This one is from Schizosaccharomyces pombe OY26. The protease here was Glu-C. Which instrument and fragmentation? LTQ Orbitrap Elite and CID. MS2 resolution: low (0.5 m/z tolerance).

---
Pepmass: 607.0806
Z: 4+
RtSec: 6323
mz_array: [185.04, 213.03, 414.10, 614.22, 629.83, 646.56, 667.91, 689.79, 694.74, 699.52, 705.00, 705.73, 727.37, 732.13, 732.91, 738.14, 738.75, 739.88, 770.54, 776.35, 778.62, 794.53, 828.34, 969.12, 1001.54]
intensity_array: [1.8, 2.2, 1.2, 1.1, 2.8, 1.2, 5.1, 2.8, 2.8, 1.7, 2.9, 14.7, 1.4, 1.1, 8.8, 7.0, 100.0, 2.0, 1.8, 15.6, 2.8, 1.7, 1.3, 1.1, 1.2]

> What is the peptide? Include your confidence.
VLVLDGLKSLADMNKTLTVHEE (99%)

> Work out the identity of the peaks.
y3+ +HEE (414.10) | y5+ +TV (614.22) | y7+ +TL (828.34) | y12++ (694.74) | y18+++ (667.91) | y19+++ +L (705.73) | y20+++ +V (738.75) | y21+++ +L (776.35) | b2+ +VL (213.03)

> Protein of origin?
Dihydroxyacetone kinase 1 (dak1, O13902), residues 11 to 32.

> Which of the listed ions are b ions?
b2.